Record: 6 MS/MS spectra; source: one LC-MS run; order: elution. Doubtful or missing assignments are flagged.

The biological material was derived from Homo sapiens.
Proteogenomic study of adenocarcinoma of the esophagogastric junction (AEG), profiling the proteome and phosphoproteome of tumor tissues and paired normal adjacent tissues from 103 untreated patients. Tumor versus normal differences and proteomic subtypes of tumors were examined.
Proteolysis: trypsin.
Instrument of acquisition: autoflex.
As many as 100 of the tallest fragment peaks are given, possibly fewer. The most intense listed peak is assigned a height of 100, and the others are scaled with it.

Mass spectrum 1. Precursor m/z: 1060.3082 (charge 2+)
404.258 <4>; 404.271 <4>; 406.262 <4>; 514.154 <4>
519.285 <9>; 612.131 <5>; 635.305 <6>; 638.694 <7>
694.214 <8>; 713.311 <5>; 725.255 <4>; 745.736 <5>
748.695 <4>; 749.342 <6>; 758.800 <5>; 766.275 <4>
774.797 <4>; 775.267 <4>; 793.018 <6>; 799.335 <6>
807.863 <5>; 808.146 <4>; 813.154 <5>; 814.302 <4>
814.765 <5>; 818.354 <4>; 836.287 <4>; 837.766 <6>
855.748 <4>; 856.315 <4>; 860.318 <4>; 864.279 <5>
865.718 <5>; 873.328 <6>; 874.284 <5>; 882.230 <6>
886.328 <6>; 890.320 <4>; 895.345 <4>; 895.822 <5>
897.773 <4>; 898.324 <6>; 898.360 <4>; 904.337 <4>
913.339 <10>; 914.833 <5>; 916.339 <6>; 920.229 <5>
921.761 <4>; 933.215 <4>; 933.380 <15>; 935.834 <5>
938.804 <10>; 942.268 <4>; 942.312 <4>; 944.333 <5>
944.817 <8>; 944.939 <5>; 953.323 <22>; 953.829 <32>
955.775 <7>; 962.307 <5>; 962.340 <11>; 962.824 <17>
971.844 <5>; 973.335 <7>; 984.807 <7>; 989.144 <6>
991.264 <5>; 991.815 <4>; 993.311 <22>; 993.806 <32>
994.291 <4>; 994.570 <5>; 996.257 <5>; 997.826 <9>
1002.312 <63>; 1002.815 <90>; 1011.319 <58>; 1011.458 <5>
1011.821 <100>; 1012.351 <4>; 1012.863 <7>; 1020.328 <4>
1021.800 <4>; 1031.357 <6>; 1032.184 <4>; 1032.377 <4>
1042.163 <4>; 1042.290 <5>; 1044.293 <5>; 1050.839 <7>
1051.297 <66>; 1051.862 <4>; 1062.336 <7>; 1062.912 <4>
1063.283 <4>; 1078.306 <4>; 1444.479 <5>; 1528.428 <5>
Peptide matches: {"EMSS(ph)DS(ph)EYDS(ph)DDDRTK": 0.50, "EMSS(ph)DSEY(ph)DS(ph)DDDRTK": 0.10, "EMS(ph)SDS(ph)EYDS(ph)DDDRTK": 0.10}
Precursor neutral mass: 2118.602 Da
Assignments (top candidate): [(404.26, "y(3)"), (519.29, "y(4)"), (749.34, "y(6)"), (916.34, "y(7)"), (1031.36, "y(8)"), (745.74, "y(11)^2+"), (818.35, "y(7)-H3PO4"), (898.32, "y(7)-H2O"), (933.38, "y(8)-H3PO4"), (837.77, "y(13)-H3PO4^2+"), (921.76, "y(14)-NH3^2+"), (612.13, "b(5)-H2O"), (991.26, "b(8)-H3PO4"), (1011.32, "precursor-H3PO4^2+"), (1051.30, "precursor-H2O^2+"), (1011.82, "precursor-H3PO4^2+ iso1")]

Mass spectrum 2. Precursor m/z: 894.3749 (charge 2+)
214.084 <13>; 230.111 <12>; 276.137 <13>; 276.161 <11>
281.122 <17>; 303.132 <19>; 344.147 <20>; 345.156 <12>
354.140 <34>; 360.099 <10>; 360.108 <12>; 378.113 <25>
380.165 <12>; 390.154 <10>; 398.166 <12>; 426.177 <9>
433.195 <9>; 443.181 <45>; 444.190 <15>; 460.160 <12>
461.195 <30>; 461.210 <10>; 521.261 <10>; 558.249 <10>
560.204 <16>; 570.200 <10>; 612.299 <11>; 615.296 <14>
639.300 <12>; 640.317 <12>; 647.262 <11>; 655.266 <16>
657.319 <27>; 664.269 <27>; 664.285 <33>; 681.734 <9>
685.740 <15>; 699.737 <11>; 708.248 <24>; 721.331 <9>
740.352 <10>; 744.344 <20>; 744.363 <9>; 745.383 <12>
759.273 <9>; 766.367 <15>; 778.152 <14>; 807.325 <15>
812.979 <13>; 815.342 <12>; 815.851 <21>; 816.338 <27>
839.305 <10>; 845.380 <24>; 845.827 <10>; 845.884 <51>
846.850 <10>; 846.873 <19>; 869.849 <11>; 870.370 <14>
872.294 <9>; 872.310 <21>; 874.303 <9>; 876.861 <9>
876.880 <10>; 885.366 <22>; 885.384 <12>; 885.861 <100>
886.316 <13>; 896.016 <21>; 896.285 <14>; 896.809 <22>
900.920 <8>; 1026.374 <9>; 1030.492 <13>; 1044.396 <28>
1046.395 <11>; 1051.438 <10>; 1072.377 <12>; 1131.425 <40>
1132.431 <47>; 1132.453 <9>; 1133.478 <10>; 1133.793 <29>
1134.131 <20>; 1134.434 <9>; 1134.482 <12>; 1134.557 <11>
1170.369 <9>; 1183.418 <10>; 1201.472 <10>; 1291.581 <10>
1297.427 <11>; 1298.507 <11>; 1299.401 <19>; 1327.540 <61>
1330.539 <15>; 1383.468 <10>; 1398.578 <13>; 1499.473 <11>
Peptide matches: {"SAGSSAPVSTANST(ph)EDAR": 0.50, "SAGSSAPVSTANS(ph)TEDAR": 0.50}
Taxon: Homo sapiens; Precursor neutral mass: 1786.735 Da
Assignments (top candidate): [(872.31, "y(7)"), (1044.40, "y(9)"), (1131.43, "y(10)"), (1327.54, "y(12)"), (664.29, "y(12)^2+"), (1398.58, "y(13)"), (815.34, "y(16)^2+"), (303.13, "b(4)"), (461.20, "b(6)"), (558.25, "b(7)"), (657.32, "b(8)"), (744.34, "b(9)"), (1030.49, "b(12)"), (1298.51, "b(14)"), (1026.37, "y(9)-H2O"), (615.30, "y(12)-H3PO4^2+"), (655.27, "y(12)-H2O^2+"), (766.37, "y(16)-H3PO4^2+"), (443.18, "b(6)-H2O"), (639.30, "b(8)-H2O"), (845.38, "precursor-H3PO4^2+"), (885.37, "precursor-H2O^2+"), (885.86, "precursor-NH3^2+"), (815.85, "y(16)^2+ iso1"), (1132.43, "y(10) iso1")]

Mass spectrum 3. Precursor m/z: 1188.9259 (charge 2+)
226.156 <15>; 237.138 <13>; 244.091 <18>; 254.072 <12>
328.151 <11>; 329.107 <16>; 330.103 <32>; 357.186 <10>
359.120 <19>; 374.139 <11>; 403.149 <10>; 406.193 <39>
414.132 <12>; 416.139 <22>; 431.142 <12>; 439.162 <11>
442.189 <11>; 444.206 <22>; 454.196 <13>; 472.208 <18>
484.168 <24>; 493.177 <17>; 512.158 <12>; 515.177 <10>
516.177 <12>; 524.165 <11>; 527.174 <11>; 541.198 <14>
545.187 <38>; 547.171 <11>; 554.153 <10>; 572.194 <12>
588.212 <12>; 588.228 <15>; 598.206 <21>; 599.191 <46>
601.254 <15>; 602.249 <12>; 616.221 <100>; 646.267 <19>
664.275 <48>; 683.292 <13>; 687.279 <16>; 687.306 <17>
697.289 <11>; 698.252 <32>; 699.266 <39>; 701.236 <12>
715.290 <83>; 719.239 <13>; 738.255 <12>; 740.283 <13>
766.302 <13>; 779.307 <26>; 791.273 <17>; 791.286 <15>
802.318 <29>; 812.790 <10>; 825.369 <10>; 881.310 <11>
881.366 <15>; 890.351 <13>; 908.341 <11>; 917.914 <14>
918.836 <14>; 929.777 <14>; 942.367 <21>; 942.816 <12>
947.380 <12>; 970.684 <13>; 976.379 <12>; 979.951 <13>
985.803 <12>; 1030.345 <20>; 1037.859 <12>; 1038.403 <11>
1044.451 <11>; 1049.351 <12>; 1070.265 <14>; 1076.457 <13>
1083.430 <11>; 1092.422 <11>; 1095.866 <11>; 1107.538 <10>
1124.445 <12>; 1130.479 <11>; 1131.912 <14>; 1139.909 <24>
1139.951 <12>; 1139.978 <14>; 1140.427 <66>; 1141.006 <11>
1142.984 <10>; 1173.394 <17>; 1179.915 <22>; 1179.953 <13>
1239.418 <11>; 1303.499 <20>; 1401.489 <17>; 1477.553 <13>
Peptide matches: {"NEDGEAVSSSYES(ph)YDEEDGSK": 0.98}
Taxon: Homo sapiens; Precursor neutral mass: 2375.837 Da; Termini: one end was not made by the enzyme
Assignments: [(406.19, "y(4)"), (664.28, "y(6)"), (779.31, "y(7)"), (942.37, "y(8)"), (1401.49, "y(11)"), (701.24, "y(11)^2+"), (881.31, "y(15)^2+"), (1131.91, "y(20)^2+"), (244.09, "b(2)"), (359.12, "b(3)"), (416.14, "b(4)"), (545.19, "b(5)"), (616.22, "b(6)"), (715.29, "b(7)"), (802.32, "b(8)"), (976.38, "b(10)"), (646.27, "y(6)-H2O"), (1140.43, "y(10)-H3PO4"), (1303.50, "y(11)-H3PO4"), (1477.55, "y(13)-H3PO4"), (908.34, "y(16)-NH3^2+"), (527.17, "b(5)-H2O"), (598.21, "b(6)-H2O"), (599.19, "b(6)-NH3"), (697.29, "b(7)-H2O"), (698.25, "b(7)-NH3"), (588.23, "a(6)"), (1139.95, "precursor-H3PO4^2+"), (1179.92, "precursor-H2O^2+"), (431.14, "int(EDGE)")]

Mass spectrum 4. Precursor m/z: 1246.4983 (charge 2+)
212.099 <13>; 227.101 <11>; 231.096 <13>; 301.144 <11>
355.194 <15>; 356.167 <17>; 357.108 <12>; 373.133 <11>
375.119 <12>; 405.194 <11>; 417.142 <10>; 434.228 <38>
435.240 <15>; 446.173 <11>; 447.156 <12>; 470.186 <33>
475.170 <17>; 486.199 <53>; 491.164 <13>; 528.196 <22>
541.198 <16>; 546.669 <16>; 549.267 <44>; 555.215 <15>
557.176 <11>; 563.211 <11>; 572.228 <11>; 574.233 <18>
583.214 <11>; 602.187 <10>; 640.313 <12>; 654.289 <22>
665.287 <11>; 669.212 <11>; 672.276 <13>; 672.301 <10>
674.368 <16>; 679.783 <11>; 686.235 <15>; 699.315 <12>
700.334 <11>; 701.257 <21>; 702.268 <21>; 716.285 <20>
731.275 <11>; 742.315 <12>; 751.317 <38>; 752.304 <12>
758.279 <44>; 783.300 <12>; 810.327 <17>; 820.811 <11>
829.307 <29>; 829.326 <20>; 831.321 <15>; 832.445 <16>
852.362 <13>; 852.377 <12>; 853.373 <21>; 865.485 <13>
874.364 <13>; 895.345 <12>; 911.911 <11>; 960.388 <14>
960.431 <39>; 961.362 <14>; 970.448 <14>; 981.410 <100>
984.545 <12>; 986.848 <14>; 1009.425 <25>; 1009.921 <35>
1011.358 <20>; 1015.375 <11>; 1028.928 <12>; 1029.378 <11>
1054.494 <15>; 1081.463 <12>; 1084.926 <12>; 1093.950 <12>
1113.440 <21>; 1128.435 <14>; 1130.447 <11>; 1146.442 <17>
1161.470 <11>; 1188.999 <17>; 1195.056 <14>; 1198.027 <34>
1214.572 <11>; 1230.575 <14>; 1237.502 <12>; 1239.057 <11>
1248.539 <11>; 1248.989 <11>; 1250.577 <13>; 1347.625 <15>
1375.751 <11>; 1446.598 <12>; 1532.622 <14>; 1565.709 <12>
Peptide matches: {"TEEDPEGAMSVVS(ph)VETSDDGTTR": 0.98}
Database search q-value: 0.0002; Taxon: Homo sapiens; Precursor neutral mass: 2490.982 Da; Termini: one end was not made by the enzyme
Assignments: [(434.23, "y(4)"), (549.27, "y(5)"), (751.32, "y(7)"), (852.36, "y(8)"), (981.41, "y(9)"), (1532.62, "y(14)"), (1009.43, "y(19)^2+"), (231.10, "b(2)"), (475.17, "b(4)"), (572.23, "b(5)"), (701.26, "b(6)"), (758.28, "b(7)"), (829.33, "b(8)"), (1146.44, "b(11)"), (1248.54, "y(12)-H3PO4"), (1347.63, "y(13)-H3PO4"), (1565.71, "y(15)-H3PO4"), (911.91, "y(18)-H3PO4^2+"), (960.43, "y(19)-H3PO4^2+"), (1029.38, "b(10)-H2O"), (1128.44, "b(11)-H2O"), (1237.50, "precursor-H2O^2+"), (486.20, "int(PEGAM)"), (1009.92, "y(19)^2+ iso1")]

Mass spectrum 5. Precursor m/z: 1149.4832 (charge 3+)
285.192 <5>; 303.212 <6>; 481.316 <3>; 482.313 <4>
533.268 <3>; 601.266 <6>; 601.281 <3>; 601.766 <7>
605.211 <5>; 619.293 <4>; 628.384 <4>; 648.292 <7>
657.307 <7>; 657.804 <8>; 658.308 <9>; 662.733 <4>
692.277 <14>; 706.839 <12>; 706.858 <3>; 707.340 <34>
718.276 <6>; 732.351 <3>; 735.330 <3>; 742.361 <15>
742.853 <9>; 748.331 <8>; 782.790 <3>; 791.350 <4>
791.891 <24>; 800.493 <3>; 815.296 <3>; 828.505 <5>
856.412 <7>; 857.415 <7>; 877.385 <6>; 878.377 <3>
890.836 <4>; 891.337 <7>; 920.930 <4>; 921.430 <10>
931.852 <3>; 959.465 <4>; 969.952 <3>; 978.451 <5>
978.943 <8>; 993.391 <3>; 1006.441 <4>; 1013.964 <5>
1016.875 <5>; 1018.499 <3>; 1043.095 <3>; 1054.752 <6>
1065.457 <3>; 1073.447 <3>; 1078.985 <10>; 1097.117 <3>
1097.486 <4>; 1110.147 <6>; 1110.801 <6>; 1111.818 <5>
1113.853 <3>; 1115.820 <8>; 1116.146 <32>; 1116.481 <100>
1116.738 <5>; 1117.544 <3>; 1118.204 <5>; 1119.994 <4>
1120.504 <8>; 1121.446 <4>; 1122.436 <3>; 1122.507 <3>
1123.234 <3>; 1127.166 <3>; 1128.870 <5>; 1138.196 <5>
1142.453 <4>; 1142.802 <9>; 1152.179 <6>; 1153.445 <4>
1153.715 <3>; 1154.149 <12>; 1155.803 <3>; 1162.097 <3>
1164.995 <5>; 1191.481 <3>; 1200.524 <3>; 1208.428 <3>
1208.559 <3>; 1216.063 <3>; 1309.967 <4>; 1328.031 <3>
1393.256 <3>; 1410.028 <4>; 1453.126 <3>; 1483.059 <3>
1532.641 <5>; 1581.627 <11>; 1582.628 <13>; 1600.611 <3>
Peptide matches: {"GVKPVFSIGDEEEYDTDEIDSSS(ph)MSDDDRK selected as M+1": 0.25, "GVKPVFSIGDEEEYDTDEIDS(ph)SSMSDDDRK selected as M+1": 0.20, "GVKPVFSIGDEEEYDTDEIDSSSMS(ph)DDDRK selected as M+1": 0.20, "GVKPVFSIGDEEEYDTDEIDSS(ph)SMSDDDRK selected as M+1": 0.20}
Taxon: Homo sapiens; Precursor neutral mass: 3445.428 Da (M+1 peak)
Assignments (top candidate): [(303.21, "y(2)"), (533.27, "y(4)"), (648.29, "y(5)"), (735.33, "y(6)"), (718.28, "y(12)^2+"), (782.79, "y(13)^2+"), (890.84, "y(15)^2+"), (1483.06, "y(25)^2+"), (1097.12, "y(28)^3+"), (285.19, "b(3)"), (481.32, "b(5)"), (628.38, "b(6)"), (828.51, "b(8)"), (1119.99, "b(20)^2+"), (1581.63, "y(14)-H3PO4"), (1116.48, "precursor-H3PO4^3+"), (891.34, "y(15)^2+ iso1"), (1120.50, "b(20)^2+ iso1"), (1582.63, "y(14)-H3PO4 iso1")]

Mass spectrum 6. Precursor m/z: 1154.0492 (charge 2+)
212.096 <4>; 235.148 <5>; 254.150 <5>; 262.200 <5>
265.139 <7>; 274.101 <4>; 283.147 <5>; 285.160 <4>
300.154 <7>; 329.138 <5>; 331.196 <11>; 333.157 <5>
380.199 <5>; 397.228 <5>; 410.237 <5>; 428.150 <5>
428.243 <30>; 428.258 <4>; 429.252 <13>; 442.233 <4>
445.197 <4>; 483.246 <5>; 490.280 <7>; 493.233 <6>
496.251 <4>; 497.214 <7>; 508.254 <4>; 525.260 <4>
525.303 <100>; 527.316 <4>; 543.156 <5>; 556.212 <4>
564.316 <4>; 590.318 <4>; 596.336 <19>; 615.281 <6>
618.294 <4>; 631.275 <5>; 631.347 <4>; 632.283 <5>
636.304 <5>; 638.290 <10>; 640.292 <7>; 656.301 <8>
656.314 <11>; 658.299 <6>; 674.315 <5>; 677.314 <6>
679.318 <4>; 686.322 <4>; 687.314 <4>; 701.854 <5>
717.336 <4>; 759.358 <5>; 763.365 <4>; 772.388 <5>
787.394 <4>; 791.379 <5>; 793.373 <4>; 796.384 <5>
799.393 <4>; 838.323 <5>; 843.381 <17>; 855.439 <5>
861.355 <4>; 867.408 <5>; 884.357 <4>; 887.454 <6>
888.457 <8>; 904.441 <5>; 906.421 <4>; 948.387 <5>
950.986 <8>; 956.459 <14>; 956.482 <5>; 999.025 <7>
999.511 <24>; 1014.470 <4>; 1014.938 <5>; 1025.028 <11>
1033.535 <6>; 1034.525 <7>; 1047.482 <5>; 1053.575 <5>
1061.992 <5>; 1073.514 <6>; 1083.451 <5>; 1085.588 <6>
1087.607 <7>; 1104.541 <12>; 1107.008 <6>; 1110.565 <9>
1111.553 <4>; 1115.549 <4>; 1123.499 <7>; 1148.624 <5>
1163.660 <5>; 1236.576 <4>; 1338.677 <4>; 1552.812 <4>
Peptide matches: {"AAS(ph)PPSYTLDLGESQLAPPPSK selected as M+1": 0.80, "AASPPS(ph)YTLDLGESQLAPPPSK selected as M+1": 0.15}
Taxon: Homo sapiens; Precursor neutral mass: 2306.084 Da (M+1 peak)
Assignments (top candidate): [(331.20, "y(3)"), (428.24, "y(4)"), (525.30, "y(5)"), (596.34, "y(6)"), (1053.58, "y(10)"), (1110.57, "y(11)"), (1338.68, "y(13)"), (1552.81, "y(15)"), (999.03, "y(19)^2+"), (1083.45, "b(10)"), (410.24, "y(4)-H2O"), (1033.54, "y(20)-H3PO4^2+"), (1073.51, "y(20)-H2O^2+"), (493.23, "b(6)-H3PO4"), (656.30, "b(7)-H3PO4"), (1104.54, "precursor-H3PO4^2+"), (274.10, "int(GES)"), (300.15, "int(LGE)"), (677.31, "int(PSYTLD)")]